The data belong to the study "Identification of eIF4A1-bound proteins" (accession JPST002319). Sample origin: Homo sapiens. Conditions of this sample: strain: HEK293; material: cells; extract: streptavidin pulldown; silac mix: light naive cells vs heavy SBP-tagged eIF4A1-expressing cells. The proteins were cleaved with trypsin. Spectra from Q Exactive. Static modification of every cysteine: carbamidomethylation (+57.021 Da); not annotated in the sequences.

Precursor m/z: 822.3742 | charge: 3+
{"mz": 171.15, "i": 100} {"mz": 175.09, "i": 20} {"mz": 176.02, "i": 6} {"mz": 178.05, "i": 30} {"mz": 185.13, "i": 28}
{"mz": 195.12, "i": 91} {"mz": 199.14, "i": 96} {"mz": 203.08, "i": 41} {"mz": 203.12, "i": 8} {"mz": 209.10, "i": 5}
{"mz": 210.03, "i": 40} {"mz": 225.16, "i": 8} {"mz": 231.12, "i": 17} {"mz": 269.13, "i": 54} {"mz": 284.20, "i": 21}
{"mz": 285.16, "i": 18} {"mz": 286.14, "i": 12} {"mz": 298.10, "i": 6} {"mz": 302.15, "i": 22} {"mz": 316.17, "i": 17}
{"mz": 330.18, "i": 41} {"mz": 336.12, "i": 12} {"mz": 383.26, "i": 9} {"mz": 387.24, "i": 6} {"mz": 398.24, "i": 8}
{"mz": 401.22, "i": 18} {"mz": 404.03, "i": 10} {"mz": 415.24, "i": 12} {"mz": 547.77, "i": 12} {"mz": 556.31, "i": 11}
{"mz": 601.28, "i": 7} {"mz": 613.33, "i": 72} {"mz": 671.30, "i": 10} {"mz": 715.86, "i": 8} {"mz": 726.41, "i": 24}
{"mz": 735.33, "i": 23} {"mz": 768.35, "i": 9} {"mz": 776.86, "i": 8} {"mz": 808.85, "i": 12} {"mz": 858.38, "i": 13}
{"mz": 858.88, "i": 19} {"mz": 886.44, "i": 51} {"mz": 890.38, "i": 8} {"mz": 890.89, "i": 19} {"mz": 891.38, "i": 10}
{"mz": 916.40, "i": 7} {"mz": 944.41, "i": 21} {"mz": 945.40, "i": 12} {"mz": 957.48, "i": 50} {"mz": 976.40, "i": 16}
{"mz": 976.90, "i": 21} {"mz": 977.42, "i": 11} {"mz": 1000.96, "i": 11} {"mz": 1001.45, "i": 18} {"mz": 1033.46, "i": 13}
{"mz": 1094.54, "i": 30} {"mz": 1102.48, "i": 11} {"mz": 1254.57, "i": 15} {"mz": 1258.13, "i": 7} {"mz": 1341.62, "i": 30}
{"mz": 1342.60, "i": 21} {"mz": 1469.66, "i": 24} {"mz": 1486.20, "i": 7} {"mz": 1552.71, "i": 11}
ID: VVMALGDYM[Oxidation]GASCHACIGGTNVR[Label:13C(6)15N(4)] [confident]
PTMs: oxidation on M9 and a heavy SILAC label on R23
Formula: C94[13C]6H163N27[15N]4O33S4
Calculated mass: 2464.0995 Da
Precursor error: +0.5 ppm
Explained intensity: 66%
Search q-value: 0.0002
From protein: Eukaryotic initiation factor 4A-I (EIF4A1, P60842)
Residues the ladder does not order: G6-D7, G10-A11, G19-T20
Interpreted peaks: a2 at 171.15, internal-MA-CO at 175.09, y1 at 185.13, b2 at 199.14, internal-MA at 203.08, internal-VM-CO at 203.12, internal-HA at 209.10, internal-VM at 231.12, y2 at 284.20, internal-LGD at 286.14, internal-CH at 298.10, internal-VMA at 302.15, internal-MAL at 316.17, b3 at 330.18, internal-GDY at 336.12, y3 at 398.24, b4 at 401.22, internal-VMAL at 415.24, y10(2+) at 547.77, y5 at 556.31, y6 at 613.33, y12(2+) at 671.30, y7 at 726.41, y14(2+) at 735.33, y15-CH4SO(2+) at 776.86, y15(2+) at 808.85, y16-CH4SO(2+) at 858.38, y16-CH4SO(2+)+i at 858.88, y8 at 886.44, y16(2+) at 890.38, y18-CH4SO(2+) at 944.41, y9 at 957.48, y18(2+) at 976.40, y18(2+)+i at 976.90, y10 at 1094.54, y11 at 1254.57, y14 at 1469.66